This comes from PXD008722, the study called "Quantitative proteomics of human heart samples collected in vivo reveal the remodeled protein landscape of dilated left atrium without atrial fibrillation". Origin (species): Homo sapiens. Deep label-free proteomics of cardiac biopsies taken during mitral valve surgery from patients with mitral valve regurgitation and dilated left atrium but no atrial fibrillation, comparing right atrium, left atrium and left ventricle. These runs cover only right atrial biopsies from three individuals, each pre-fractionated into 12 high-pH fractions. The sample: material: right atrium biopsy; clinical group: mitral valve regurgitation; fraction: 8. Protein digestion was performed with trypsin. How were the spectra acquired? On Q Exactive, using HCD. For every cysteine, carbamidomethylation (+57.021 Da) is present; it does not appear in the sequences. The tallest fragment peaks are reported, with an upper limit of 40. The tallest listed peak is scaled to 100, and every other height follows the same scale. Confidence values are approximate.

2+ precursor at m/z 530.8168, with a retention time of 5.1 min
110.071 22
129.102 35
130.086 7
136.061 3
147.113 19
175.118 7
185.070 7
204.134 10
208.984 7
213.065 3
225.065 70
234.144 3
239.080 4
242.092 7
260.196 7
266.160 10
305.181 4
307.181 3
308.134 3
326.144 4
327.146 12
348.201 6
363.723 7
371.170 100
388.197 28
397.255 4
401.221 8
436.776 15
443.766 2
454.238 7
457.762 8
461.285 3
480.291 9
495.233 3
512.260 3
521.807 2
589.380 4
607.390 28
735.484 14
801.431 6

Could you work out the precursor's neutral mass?
Neutral mass: 1059.619 Da; formula: (m/z − 1.00728) × 2.

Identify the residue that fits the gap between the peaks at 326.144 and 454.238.
It works out to 128.094, which fits lysine (K) (residue mass 128.095).

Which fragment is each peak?
y1 +K (147.113), y2 +L (260.196), y3 +H (397.255), y5 +PL (607.390), y6 +K (735.484), y7++ +H (436.776), y8++ +S (480.291), b3 +TSH (326.144), b4 +K (454.238), b7 +PLH (801.431), b7++ (401.221), b8++ +L (457.762), y1-H2O (129.102), y1-NH3 (130.086), b3-H2O (308.134), p-H2O++ (521.807), internal PLH (348.201), internal PLHL (461.285), immonium H (110.071)

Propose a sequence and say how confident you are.
TSHKPLHLK
Confidence: very strong

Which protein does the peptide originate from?
Zinc finger MIZ domain-containing protein 1 (ZMIZ1, Q9ULJ6), residues 646 to 654.

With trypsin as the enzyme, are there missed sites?
Missed cleavages: none.